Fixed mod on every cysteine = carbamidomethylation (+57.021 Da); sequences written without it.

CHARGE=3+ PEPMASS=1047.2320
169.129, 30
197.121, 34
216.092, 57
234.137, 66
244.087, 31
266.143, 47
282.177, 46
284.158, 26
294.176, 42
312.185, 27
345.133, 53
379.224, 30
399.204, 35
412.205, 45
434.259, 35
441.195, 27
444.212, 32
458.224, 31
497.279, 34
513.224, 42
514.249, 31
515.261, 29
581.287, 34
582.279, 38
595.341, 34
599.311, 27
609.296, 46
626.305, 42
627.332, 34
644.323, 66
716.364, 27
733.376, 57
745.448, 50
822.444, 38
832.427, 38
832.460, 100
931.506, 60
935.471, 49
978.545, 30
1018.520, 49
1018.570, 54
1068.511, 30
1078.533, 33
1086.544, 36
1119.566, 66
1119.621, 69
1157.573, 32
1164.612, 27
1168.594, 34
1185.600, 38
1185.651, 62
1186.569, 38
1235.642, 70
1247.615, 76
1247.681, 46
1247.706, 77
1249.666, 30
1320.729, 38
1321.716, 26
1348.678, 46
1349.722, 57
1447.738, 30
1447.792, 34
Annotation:
434.259	y4
733.376	y7
832.460	y8
931.506	y9
1018.570	y10
1119.621	y11
1247.681	y13
1447.792	y15
822.444	y17^2+
458.224	b4
644.323	b6
1086.544	b11
1185.600	b12
716.364	y7-17
441.195	b4-17
626.305	b6-18
1068.511	b11-18
1168.594	b12-17
284.158	internal PVS
595.341	internal PTLPVS
Peptide matches:
1) TNEISVIQSGGVPTLPVSLGATSVVNNATVSK | 0.90
Modified residues: none | Precursor error: -1.0 ppm | Intensity explained: 33% | From protein: Sal-like protein 4 (SALL4, Q9UJQ4) | Location: 984-1015 | Taxon: Homo sapiens

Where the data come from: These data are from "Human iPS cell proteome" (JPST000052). The origin of the sample is Homo sapiens. Sample conditions: strain: 201B7 (induced pluripotent stem cell line); material: cells. The protein sample was treated with trypsin for digestion. The mass spectrometer was TripleTOF 5600.